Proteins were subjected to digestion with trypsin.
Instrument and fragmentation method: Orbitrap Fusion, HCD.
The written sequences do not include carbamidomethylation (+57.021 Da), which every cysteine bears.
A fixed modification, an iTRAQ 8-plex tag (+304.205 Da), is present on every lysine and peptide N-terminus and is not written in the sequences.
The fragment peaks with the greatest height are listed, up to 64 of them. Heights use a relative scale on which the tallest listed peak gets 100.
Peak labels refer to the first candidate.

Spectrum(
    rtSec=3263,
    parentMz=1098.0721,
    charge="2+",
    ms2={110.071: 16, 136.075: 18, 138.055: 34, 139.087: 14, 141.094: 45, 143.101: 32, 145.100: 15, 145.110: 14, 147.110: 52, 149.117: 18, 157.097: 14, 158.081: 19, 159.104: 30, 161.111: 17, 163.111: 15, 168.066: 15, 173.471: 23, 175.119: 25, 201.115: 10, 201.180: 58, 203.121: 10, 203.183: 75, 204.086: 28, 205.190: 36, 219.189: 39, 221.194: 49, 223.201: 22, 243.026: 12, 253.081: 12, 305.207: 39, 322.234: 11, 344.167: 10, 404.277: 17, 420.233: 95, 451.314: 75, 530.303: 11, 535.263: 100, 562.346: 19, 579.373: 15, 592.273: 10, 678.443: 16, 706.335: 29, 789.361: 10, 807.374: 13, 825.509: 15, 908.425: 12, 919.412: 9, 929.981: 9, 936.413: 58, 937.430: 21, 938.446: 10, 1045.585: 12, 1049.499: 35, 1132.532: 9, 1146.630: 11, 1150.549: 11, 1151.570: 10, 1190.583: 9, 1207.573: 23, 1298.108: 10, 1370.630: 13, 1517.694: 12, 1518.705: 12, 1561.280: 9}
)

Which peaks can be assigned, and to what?
451.314 (y1); 579.373 (y2); 678.443 (y3); 825.509 (y4); 1045.585 (y6); 1146.630 (y7); 420.233 (b1); 535.263 (b2); 706.335 (b4); 807.374 (b5); 936.413 (b6); 1049.499 (b7); 1150.549 (b8); 1207.573 (b9); 1370.630 (b10); 1517.694 (b11); 562.346 (y2-NH3); 789.361 (b5-H2O); 1132.532 (b8-H2O); 908.425 (a6); 136.075 (imm Y); 1518.705 (b11 13C)

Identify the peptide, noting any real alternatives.
  DDGNTEITGYFVQK (99%)

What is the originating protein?
Myosin-binding protein C, fast-type (MYBPC2, A0A5G2QJC1), residues 1058 to 1071; number of other genes with the same peptide: 10.

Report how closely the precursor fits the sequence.
The m/z calculates to 1098.0756, so the error is -3.2 ppm.

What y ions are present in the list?
y1, y2, y3, y4, y6 and y7.